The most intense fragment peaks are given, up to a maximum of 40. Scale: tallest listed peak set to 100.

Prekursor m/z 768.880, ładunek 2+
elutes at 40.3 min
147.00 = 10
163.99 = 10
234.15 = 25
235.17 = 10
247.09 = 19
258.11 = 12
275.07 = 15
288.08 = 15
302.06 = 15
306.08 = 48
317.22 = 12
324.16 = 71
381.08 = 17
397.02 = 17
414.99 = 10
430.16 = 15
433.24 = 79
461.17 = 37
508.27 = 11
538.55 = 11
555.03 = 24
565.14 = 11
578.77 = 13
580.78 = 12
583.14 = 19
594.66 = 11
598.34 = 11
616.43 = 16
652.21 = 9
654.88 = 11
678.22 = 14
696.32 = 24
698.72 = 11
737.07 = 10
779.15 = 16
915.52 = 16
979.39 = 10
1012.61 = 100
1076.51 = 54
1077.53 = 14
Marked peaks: 147.00: y1 +K, 234.15: y2 +S, 381.08: y3 +M[Oxidation], 979.39: y9, 1076.51: y10 +P, 324.16: b3 +VSH, 461.17: b4 +H, 578.77: b11^2, 306.08: b3-H2O, 433.24: a4, 1077.53: y10 M+1
Suggested sequence: VSHHPPSDSVLM[Oxidation]SK
Estimated confidence: 99%
Could also be: none close
Mods: oxidation on M12
Backbone bonds with an ion: 6 of 13
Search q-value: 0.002
Measured neutral mass: 1535.745 Da
Peptide ends: one end was not made by the enzyme

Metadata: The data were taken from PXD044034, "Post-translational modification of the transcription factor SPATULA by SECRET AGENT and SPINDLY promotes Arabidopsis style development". The sample under study is from Arabidopsis thaliana. Sample details: material: inflorescence. Enzyme used for proteolysis: trypsin. Instrument used: Orbitrap Fusion. Fragmentation used: HCD. Fragment tolerance: 0.5 m/z.